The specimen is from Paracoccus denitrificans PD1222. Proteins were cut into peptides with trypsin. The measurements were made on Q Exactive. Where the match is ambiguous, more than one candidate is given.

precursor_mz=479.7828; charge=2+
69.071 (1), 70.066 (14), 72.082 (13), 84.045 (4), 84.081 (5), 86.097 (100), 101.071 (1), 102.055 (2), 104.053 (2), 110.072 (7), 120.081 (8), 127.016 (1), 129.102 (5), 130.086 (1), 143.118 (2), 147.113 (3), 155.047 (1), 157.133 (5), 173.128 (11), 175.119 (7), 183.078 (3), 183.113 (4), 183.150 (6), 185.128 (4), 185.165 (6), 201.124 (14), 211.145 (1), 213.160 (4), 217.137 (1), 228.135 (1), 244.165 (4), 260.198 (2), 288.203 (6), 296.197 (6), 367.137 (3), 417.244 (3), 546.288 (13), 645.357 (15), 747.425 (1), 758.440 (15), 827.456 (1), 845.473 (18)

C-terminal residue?
R = arginine.

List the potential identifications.
ISLVEELR
Match probability: 99%

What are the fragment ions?
72.082 = imm(V); 84.045 = imm(E-H2O); 86.097 = imm(L/I); 102.055 = imm(E); 173.128 = a2; 175.119 = y1; 183.113 = b2-H2O; 185.165 = internal LV-CO; 201.124 = b2; 213.160 = internal LV; 288.203 = y2; 296.197 = b3-H2O; 417.244 = y3; 546.288 = y4; 645.357 = y5; 758.440 = y6; 827.456 = y7-H2O; 845.473 = y7

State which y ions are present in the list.
y1, y2, y3, y4, y5, y6 and y7.

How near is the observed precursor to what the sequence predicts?
Compared with the calculated m/z (479.7820), the error amounts to +1.6 ppm.

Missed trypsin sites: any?
Zero.

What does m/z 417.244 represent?
The peak at m/z 417.244 belongs to y3, i.e. the last 3 residues (ELR), charge 1+.